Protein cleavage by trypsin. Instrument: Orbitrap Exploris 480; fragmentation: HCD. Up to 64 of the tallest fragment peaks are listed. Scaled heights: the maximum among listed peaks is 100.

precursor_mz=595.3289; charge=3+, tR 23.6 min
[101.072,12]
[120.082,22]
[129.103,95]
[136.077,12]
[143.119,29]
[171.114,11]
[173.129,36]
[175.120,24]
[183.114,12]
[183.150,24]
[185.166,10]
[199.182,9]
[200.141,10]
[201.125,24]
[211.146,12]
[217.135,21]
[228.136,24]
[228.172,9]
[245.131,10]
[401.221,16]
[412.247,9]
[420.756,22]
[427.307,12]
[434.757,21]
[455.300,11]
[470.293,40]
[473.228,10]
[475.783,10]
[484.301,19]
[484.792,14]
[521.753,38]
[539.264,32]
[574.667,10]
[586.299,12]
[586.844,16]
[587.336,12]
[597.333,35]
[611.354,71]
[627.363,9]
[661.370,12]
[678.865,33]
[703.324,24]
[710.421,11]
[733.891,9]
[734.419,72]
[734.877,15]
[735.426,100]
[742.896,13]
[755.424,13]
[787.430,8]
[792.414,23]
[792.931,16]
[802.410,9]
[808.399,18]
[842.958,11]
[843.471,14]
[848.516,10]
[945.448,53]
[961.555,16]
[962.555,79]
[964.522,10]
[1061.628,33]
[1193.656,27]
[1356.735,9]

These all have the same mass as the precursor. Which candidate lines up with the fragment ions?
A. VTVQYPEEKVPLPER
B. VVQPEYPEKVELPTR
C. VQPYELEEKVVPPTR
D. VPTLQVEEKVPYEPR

VTVQYPEEKVPLPER, option A.

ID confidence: confident, 99%
Annotation: 101.07 -> immonium Q, 136.08 -> immonium Y, 173.13 -> a2, 175.12 -> y1, 183.11 -> b2-H2O, 201.13 -> b2, 401.22 -> y3, 597.33 -> y10++, 611.35 -> y5, 678.87 -> y11++, 710.42 -> y6, 733.89 -> y12-H2O++, 742.90 -> y12++, 842.96 -> y14++, 1193.66 -> y10, 1356.74 -> y11